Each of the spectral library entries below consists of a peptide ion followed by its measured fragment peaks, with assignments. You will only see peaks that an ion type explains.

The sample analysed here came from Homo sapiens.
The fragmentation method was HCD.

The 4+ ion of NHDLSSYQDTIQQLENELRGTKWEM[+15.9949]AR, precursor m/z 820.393
136.075/0.785 (immonium Y)
159.092/0.166 (immonium W)
175.119/0.296 (y1)
235.083/0.181 (b2-NH3)
242.150/0.142 (int IQ)
244.093/0.182 (int QD)
246.156/0.127 (y2)
252.109/0.388 (b2)
367.135/0.290 (b3)
480.219/0.310 (b4)
549.243/0.140 (b5-H2O)
567.251/0.317 (b5)
572.238/0.186 (b10-H2O^2)
581.242/0.151 (b10^2)
636.272/0.434 (b6-H2O)
654.285/0.365 (b6)
721.881/0.135 (y12-CH4SO^2)
722.379/0.136 (y12-CH4SO^2+i)
753.876/0.238 (y12^2)
786.400/0.248 (y13-CH4SO^2)
799.336/0.402 (b7-H2O)
817.349/0.311 (b7)
818.400/0.418 (y13^2)
842.940/0.329 (y14-CH4SO^2)
843.443/0.384 (y14-CH4SO^2+i)
874.940/0.382 (y14^2)
875.440/0.457 (y14^2+i)
906.971/0.672 (y15-CH4SO^2)
930.464/0.264 (y15-NH3^2)
938.970/0.868 (y15^2)
945.402/0.240 (b8)
970.999/1.000 (y16-CH4SO^2)
994.488/0.358 (y8)
1002.999/0.915 (y16^2)
1027.540/0.334 (y17-CH4SO^2)
1059.542/0.247 (y17^2)
1060.438/0.296 (b9)
1078.063/0.141 (y18-CH4SO^2)
1110.069/0.151 (y18^2)
1135.580/0.243 (y19-CH4SO^2)
1143.463/0.323 (b10-H2O)
1161.480/0.351 (b10)
1167.578/0.169 (y19^2)
1223.094/0.117 (y20-NH3^2)
Probability: 98%

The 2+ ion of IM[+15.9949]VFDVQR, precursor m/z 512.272
120.082/0.140 (immonium F)
158.093/0.011 (y1-NH3)
175.120/0.124 (y1)
197.129/0.100 (b2-CH4SO)
219.117/0.088 (int M[+15.9949]V-CO)
228.136/0.010 (int VQ)
247.112/0.043 (int M[+15.9949]V)
261.128/0.255 (b2)
286.152/0.037 (y2-NH3)
296.197/0.022 (b3-CH4SO)
303.176/0.038 (y2)
360.196/0.058 (b3)
362.173/0.047 (int VFD)
385.221/0.023 (y3-NH3)
402.248/0.278 (y3)
423.729/0.057 (y7-CH4SO^2)
455.728/0.028 (y7^2)
480.271/0.151 (prec-CH4SO^2)
500.250/0.010 (y4-NH3)
517.275/0.181 (y4)
647.319/0.011 (y5-NH3)
664.344/0.564 (y5)
763.413/1.000 (y6)
846.449/0.149 (y7-CH4SO)
910.451/0.141 (y7)
Probability: 99%